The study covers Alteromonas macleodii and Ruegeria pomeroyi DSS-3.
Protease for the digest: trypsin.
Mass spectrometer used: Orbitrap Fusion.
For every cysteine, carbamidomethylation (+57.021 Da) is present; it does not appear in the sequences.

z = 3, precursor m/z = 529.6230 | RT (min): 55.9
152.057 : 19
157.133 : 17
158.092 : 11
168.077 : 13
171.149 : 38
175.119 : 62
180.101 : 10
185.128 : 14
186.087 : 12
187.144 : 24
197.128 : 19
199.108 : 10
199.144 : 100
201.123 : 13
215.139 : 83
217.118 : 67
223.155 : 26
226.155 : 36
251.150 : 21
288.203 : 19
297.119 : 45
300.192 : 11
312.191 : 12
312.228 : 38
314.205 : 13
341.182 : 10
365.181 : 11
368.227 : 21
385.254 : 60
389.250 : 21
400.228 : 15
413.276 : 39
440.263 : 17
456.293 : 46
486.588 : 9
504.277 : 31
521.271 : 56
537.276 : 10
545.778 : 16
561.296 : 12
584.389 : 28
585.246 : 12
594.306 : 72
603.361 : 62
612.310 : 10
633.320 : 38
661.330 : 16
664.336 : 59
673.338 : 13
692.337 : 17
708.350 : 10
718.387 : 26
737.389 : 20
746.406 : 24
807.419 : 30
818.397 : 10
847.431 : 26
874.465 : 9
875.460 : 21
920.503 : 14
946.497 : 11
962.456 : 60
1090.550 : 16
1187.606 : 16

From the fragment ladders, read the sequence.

The precursor at m/z 529.6230, charge 3+, has a neutral mass of 1585.847 Da.

The y series is read from the C-terminus and starts from water plus a proton (19.018):
y1 175.119: +156.101 = R
y2 288.203: +113.084 = L/I
y3 385.254: +97.051 = P
y4 456.293: +71.039 = A
y5 603.361: +147.068 = F
y6 718.387: +115.026 = D
y7 847.431: +129.044 = E
y8 962.456: +115.025 = D
y9 1090.550: +128.094 = K
y10 1187.606: +97.056 = P
MH+ exceeds the last y ion by 399.25, corresponding to a stretch of undetermined residues

Reading, N- to C-terminus: {399.25}PKDEDFAPLR (unresolved stretches are given as masses). I and L are not distinguished.

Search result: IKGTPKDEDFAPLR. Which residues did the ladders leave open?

The gap of 399.25 is IKGT, calculated 399.248.
Calculated mass 1585.846 Da; observed 1585.847 Da.

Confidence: 0.99
Peaks accounted for: y1-NH3 158.092, y1 175.119, y2 288.203, internal-PKD 341.182, y3-NH3 368.227, y3 385.254, y4 456.293, y9++ 545.778, y10++ 594.306, y5 603.361, y12-H2O++ 664.336, y12++ 673.338, y6 718.387, y13++ 737.389, y7 847.431, y8 962.456, y9 1090.550, y10 1187.606